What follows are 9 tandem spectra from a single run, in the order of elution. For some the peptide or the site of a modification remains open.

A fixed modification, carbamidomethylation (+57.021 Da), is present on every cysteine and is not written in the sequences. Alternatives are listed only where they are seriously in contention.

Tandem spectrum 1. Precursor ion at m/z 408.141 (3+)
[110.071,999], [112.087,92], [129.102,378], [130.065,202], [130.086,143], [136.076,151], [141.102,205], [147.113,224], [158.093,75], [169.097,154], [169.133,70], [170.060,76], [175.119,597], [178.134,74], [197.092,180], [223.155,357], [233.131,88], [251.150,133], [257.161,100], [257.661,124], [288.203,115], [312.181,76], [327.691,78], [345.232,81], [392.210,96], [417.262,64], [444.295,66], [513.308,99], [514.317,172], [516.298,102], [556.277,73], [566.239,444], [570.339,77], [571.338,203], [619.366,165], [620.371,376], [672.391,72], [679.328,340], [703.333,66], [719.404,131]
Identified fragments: no ion series assigned
Proposed peptides: no peptide assigned

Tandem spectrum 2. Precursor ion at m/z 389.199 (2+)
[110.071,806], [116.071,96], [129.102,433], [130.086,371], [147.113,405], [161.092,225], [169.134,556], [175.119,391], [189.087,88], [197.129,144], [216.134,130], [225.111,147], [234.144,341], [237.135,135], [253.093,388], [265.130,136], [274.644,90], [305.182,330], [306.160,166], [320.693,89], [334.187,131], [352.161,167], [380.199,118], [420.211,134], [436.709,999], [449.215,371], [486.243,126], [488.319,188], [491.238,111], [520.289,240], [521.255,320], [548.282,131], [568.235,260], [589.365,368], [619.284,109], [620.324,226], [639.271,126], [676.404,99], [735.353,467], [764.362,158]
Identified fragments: no ion series assigned
Proposed peptides: no peptide assigned
Part of the spectrum fits: VPVHDVTDASK/3 at m/z 389.87, with 147.11 is y1, 197.13 is b2, 234.14 is y2, 305.18 is y3, 420.21 is y4, 521.26 is y5, 548.28 is b5, 620.32 is y6, 735.35 is y7

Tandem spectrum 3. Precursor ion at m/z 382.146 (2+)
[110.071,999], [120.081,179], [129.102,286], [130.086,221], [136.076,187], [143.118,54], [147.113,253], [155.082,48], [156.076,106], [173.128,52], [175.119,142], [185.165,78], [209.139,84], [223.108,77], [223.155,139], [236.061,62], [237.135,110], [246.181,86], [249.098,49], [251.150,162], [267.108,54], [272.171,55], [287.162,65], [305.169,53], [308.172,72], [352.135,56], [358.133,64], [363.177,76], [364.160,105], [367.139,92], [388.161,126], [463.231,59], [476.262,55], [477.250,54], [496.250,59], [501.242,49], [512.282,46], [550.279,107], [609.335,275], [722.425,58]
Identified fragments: no ion series assigned
Proposed peptides: unassigned

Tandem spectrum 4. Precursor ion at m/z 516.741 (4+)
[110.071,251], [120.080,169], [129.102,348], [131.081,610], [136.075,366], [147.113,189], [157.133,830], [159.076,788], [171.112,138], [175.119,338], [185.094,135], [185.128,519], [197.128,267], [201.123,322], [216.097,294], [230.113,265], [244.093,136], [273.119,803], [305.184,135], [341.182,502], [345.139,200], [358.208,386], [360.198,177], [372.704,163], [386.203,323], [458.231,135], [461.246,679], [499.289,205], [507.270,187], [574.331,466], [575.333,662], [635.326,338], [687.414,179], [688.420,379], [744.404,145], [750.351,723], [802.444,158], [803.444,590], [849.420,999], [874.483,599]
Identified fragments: no ion series assigned
Proposed peptides: no peptide assigned
Part of the spectrum fits: SAADLISQAR/2 at m/z 516.28, with 159.08 is b2, 175.12 is y1, 230.11 is b3, 345.14 is b4, 461.25 is y4, 574.33 is y5, 687.41 is y6, 802.44 is y7

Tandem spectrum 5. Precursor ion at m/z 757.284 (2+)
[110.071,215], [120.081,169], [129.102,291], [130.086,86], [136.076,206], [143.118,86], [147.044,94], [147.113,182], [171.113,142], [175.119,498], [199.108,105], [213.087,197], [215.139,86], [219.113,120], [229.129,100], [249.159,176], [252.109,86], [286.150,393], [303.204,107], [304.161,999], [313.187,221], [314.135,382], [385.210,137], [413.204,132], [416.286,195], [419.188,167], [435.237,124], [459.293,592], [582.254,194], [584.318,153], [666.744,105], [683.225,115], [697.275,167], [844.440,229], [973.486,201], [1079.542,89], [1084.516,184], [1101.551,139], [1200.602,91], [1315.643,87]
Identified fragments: no ion series assigned
Proposed peptides: no confident match

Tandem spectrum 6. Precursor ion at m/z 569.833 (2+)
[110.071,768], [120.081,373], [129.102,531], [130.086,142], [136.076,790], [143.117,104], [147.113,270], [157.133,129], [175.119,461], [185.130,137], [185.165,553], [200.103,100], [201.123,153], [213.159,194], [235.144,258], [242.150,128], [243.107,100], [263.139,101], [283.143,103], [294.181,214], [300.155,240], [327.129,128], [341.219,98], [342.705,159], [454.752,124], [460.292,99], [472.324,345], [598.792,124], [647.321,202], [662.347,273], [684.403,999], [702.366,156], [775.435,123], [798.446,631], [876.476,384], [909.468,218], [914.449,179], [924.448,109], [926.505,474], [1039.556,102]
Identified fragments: 147.11 is y1, 926.51 is y9, 213.16 is b2, 341.22 is b3, 798.45 is b8, 129.10 is y1-H2O, 130.09 is y1-NH3, 185.17 is a2
Proposed peptides:
#1 IVQGLGVMPPK | low

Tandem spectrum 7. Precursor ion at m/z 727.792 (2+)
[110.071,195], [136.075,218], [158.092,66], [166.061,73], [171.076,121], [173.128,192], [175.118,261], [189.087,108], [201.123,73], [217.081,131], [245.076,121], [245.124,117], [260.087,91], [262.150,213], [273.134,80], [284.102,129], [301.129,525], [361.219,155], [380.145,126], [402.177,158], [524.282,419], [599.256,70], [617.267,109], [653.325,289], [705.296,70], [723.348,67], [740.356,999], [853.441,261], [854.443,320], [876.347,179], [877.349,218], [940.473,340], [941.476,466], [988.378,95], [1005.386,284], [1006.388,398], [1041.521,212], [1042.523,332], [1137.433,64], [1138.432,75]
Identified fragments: no ion series assigned
Proposed peptides: no peptide assigned

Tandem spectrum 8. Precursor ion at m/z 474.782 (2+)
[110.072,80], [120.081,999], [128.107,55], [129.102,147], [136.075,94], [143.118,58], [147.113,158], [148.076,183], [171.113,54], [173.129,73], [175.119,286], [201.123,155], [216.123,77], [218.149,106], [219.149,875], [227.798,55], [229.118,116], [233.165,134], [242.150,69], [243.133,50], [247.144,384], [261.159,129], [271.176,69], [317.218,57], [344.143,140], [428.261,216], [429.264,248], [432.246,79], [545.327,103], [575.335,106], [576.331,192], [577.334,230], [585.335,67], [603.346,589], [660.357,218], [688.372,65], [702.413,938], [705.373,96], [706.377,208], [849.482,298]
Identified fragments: 175.12 is y1, 603.35 is y5, 702.41 is y6, 849.48 is y7, 247.14 is b2, 271.18 is y2-NH3, 585.34 is y5-H2O, 219.15 is a2, 201.12 is VE-CO internal, 229.12 is VE internal, 120.08 is imm. F
Proposed peptides:
#1 VFVESVLR | moderate

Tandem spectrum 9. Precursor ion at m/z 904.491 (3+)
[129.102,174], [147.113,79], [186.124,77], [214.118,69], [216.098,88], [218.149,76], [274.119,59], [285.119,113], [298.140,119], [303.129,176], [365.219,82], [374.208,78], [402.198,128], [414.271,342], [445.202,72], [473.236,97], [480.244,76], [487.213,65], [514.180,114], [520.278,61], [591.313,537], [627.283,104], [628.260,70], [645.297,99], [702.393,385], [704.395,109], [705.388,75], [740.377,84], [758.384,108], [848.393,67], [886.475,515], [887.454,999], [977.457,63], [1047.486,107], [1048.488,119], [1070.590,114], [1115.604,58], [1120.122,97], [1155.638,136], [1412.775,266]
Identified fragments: no ion series assigned
Proposed peptides: no peptide assigned

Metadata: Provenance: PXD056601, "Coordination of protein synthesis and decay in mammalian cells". In terms of species, the sample is from Mus musculus. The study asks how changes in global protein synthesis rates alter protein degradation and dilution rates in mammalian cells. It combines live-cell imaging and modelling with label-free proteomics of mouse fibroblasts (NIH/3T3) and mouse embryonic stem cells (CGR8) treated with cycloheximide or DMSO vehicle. Enzyme: trypsin. Which instrument and fragmentation? Orbitrap Exploris 480 and HCD.